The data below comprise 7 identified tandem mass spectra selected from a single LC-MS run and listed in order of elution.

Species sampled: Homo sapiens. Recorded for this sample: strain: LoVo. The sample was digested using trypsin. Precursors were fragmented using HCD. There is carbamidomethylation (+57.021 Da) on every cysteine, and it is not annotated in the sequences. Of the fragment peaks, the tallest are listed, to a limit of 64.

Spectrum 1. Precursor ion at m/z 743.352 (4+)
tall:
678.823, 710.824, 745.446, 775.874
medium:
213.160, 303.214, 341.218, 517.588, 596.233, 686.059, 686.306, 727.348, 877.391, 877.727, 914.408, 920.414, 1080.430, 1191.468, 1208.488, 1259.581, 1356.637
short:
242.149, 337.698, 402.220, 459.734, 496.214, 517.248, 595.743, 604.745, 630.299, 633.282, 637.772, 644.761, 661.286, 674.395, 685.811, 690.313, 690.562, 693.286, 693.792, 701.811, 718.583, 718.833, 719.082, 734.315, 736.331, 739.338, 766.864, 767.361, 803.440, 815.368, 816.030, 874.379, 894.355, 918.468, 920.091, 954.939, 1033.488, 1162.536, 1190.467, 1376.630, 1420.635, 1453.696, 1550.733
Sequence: VIQWCTHHKDDPPPPEDDENKEKR
How sure: confident, 99%
Competing matches: none close
Annotation: b(2) 213.160, int(IQ) 242.149, y(2) 303.214, y(5)(2+) 337.698, b(3) 341.218, y(6)(2+) 402.220, y(7)(2+) 459.734, int(HKDD) 496.214, y(8)(2+) 517.248, y(13)(3+) 517.588, y(10)(2+) 630.299, y(5) 674.395, y(11)(2+) 678.823, y(22)(4+) 690.313, y(22)(4+)+i 690.562, b(11)-H2O(2+) 701.811, b(11)(2+) 710.824, y(23)(4+) 718.583, y(12)-NH3(2+) 718.833, y(12)(2+) 727.348, y(13)-H2O(2+) 766.864, y(13)-NH3(2+) 767.361, y(13)(2+) 775.874, y(6) 803.440, y(20)(3+) 815.368, y(21)(3+) 877.391, y(21)(3+)+i 877.727, y(7) 918.468, y(22)(3+) 920.091, y(16)(2+) 954.939, y(8) 1033.488, y(9) 1162.536, y(10) 1259.581, y(11) 1356.637, b(11) 1420.635, y(12) 1453.696, y(13) 1550.733

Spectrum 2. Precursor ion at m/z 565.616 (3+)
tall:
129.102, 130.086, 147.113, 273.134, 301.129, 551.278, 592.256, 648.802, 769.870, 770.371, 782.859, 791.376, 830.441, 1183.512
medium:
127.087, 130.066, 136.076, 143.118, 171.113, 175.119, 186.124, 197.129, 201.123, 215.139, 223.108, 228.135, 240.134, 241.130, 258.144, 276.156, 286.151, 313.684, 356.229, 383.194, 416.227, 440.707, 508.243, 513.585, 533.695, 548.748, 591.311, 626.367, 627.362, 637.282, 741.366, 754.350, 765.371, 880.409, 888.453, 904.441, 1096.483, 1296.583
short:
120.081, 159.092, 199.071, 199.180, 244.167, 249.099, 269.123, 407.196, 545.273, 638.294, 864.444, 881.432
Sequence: (+43.01)-LGGKLSSEDKETMEK
How sure: confident, 99%
Competing matches: none close
Annotation: a(1) 129.102, y(2)-NH3(2+) 130.066, y(1)-NH3 130.086, y(1) 147.113, a(2) 186.124, int(LS) 201.123, y(2)-H2O 258.144, y(2) 276.156, int(GGKL) 356.229, y(6)(2+) 383.194, y(3) 407.196, y(7)(2+) 440.707, y(4) 508.243, y(14)(3+) 513.585, y(9)(2+) 548.748, y(10)(2+) 592.256, y(5) 637.282, y(11)(2+) 648.802, y(13)(2+) 741.366, y(14)(2+) 769.870, y(14)(2+)+i 770.371, y(7) 880.409, y(9) 1096.483, y(10) 1183.512, y(11) 1296.583

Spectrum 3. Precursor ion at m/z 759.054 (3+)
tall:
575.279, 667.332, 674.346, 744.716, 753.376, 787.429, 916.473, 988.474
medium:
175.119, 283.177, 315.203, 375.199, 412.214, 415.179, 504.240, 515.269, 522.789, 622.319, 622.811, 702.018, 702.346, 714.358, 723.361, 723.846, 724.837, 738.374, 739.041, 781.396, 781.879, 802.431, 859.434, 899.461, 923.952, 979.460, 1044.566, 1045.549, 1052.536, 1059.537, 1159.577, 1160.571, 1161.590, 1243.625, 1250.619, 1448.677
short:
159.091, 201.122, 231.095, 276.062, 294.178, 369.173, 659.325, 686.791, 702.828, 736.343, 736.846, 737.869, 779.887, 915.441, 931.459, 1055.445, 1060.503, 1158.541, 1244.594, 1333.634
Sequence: (+43.01)-KKEEGVIDSSDKEIVAEAER
How sure: confident, 99%
Competing matches: none close
Annotation: y(1) 175.119, b(2)-NH3 283.177, y(3) 375.199, b(3)-NH3 412.214, int(EEGV) 415.179, y(4) 504.240, b(9)(2+) 515.269, y(9)(2+) 522.789, y(5) 575.279, y(12)(2+) 667.332, y(6) 674.346, y(19)(3+) 702.018, y(19)(3+)+i 702.346, y(13)(2+) 724.837, b(13)-NH3(2+) 736.343, b(13)-NH3(2+)+i 736.846, precursor-NH3(3+) 753.376, y(14)(2+) 781.396, y(7) 787.429, y(16)(2+) 859.434, y(17)-NH3(2+) 915.441, y(8) 916.473, y(17)(2+) 923.952, y(18)-H2O(2+) 979.460, y(18)(2+) 988.474, y(9) 1044.566, y(13) 1448.677

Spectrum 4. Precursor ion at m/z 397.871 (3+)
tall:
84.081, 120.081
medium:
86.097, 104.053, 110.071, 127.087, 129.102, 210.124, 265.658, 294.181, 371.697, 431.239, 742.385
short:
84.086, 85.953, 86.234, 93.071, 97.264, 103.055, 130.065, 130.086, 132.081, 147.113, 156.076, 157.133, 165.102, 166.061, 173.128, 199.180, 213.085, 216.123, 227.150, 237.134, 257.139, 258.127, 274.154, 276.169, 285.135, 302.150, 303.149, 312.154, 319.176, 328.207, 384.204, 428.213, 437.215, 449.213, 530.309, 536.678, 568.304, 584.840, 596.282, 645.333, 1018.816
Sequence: (+43.01)-FKMPDVHFK
How sure: confident, 99%
Competing matches: none close
Annotation: imm(K-NH3) 84.081, imm(M) 104.053, imm(H) 110.071, imm(F) 120.081, y(1)-H2O 129.102, y(1)-NH3 130.086, y(1) 147.113, int(PD) 213.085, y(3)(2+) 216.123, int(VH) 237.134, int(HF-CO) 257.139, y(4)(2+) 265.658, y(2)-H2O 276.169, int(HF) 285.135, y(2) 294.181, b(2)-NH3 302.150, int(PDV) 312.154, b(2) 319.176, y(6)(2+) 371.697, int(VHF) 384.204, y(7)-H2O(2+) 428.213, y(3) 431.239, y(7)(2+) 437.215, int(PDVH) 449.213, y(4) 530.309, int(PDVHF) 596.282, y(5) 645.333, y(6) 742.385

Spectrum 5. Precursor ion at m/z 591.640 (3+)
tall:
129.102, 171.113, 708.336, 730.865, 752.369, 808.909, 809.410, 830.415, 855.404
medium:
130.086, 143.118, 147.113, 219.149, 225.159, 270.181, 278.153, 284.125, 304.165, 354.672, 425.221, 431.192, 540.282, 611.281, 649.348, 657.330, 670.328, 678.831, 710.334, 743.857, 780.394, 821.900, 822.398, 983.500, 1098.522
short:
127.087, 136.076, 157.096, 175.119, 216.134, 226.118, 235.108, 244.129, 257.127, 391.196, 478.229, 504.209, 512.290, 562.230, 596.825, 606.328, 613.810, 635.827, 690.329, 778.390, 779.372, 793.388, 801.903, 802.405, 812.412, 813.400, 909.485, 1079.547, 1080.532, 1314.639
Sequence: (+43.01)-IGVFSKDKFPGEFMK
How sure: confident, 98%
Competing matches: none close
Annotation: a(1) 129.102, y(1)-NH3 130.086, y(1) 147.113, b(1) 157.096, int(SK) 216.134, int(FS) 235.108, int(KD) 244.129, y(2) 278.153, int(PGE) 284.125, int(GVF) 304.165, y(6)(2+) 354.672, int(DKF) 391.196, y(3) 425.221, int(FPGE) 431.192, int(FSKD) 478.229, int(PGEFM) 562.230, y(5) 611.281, y(10)(2+) 613.810, y(11)(2+) 657.330, y(6)-H2O 690.329, y(6) 708.336, y(12)(2+) 730.865, y(13)(2+) 780.394, y(14)(2+) 808.909, y(14)(2+)+i 809.410, y(7) 855.404, y(8) 983.500, y(9) 1098.522

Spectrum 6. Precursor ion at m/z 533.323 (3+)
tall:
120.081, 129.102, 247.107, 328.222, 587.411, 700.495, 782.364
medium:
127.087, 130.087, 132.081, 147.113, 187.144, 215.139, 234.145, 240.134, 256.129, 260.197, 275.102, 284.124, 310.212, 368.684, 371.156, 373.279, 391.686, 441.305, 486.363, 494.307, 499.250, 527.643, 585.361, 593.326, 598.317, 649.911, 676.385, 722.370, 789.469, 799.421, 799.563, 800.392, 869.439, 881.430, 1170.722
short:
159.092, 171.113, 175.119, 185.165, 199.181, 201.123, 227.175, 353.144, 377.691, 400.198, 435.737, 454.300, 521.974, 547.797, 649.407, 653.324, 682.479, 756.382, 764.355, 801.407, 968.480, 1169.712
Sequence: (+43.01)-KEKPGSEVLTLLLK
How sure: confident, 99%
Competing matches: none close
Annotation: y(1)-H2O 129.102, y(1)-NH3 130.087, y(1) 147.113, y(3)(2+) 187.144, int(LL-CO) 199.181, int(LT) 215.139, int(LL) 227.175, y(2) 260.197, b(2)-NH3 284.124, int(LTL-H2O) 310.212, int(LTL) 328.222, int(PGSE) 371.156, y(3) 373.279, b(7)-NH3(2+) 391.686, b(7)(2+) 400.198, int(LTLL) 441.305, y(4) 486.363, precursor-NH3(3+) 527.643, b(10)-H2O(2+) 547.797, y(11)(2+) 585.361, y(5) 587.411, y(12)(2+) 649.407, b(6)-NH3 653.324, y(6)-H2O 682.479, y(6) 700.495, b(7)-NH3 782.364, y(7) 799.563, b(8)-NH3 881.430, y(11) 1169.712

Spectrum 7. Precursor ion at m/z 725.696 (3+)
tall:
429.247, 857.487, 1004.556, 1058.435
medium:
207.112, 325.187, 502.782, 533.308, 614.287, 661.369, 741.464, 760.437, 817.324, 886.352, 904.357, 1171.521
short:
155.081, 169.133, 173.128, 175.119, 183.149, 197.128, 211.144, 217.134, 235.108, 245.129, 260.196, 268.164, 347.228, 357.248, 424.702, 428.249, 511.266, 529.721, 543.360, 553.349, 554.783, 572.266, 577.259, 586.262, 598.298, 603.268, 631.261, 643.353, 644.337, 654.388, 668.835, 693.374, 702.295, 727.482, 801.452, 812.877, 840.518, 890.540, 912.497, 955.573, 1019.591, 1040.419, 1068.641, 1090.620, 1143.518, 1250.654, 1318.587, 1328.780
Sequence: SFVCHADSPGIFPVQWSLK
How sure: confident, 99%
Competing matches: none close
Annotation: int(PG) 155.081, int(PV-CO) 169.133, int(PV) 197.128, a(2) 207.112, int(FP-CO) 217.134, b(2) 235.108, int(FP) 245.129, y(2) 260.196, int(PGI) 268.164, int(PVQ) 325.187, y(3) 347.228, y(7)(2+) 429.247, y(8)(2+) 502.782, int(PVQW) 511.266, b(10)(2+) 529.721, y(4) 533.308, b(11)-H2O(2+) 577.259, b(11)(2+) 586.262, int(PVQWS) 598.298, a(5) 603.268, b(5) 631.261, y(5)-H2O 643.353, y(5)-NH3 644.337, y(5) 661.369, b(6) 702.295, y(6) 760.437, b(15)-H2O(2+) 812.877, b(7) 817.324, y(7) 857.487, b(8)-H2O 886.352, b(8) 904.357, y(8) 1004.556, b(10)-H2O 1040.419, b(10) 1058.435, a(11) 1143.518, b(11) 1171.521, b(12) 1318.587